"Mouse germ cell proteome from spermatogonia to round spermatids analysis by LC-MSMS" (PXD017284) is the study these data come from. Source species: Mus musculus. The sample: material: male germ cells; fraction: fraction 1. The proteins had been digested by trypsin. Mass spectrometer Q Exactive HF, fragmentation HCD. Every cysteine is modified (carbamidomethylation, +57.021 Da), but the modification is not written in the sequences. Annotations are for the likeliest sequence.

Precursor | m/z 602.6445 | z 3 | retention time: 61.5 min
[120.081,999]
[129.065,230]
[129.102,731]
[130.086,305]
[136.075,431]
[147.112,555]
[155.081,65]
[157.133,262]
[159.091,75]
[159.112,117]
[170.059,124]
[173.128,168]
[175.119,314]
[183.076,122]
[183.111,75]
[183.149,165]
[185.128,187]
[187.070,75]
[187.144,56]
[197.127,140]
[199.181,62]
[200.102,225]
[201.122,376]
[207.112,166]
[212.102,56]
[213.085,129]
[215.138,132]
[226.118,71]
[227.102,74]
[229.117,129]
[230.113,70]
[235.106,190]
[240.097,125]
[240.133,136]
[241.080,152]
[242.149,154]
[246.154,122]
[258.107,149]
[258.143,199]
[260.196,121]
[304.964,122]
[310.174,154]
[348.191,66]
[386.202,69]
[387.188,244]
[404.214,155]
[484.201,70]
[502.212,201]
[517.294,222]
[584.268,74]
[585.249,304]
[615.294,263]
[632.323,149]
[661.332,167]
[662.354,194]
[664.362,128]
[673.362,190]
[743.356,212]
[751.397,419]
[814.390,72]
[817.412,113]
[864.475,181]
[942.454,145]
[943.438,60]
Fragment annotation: 147.112 = y1 +K | 404.214 = y3 +QE | 517.294 = y4 +L | 664.362 = y5 +F | 751.397 = y6 +S | 864.475 = y7 +I | 258.143 = b2 +KE | 387.188 = b3 +E | 502.212 = b4 +D | 615.294 = b5 +L | 743.356 = b6 +Q | 814.390 = b7 +A | 942.454 = b8 +Q | 129.102 = y1-H2O | 130.086 = y1-NH3 | 386.202 = y3-H2O | 240.133 = b2-H2O | 484.201 = b4-H2O | 348.191 = internal ISF | 120.081 = immonium F
Suggested sequence: KEEDLQAQISFLQEK 0.99
Elemental formula: C79H128N20O28 | Theoretical neutral mass: 1804.9207 Da | Error: -5.0 ppm | Bonds covered: 12 of 14 | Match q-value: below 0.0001 | Species: Mus musculus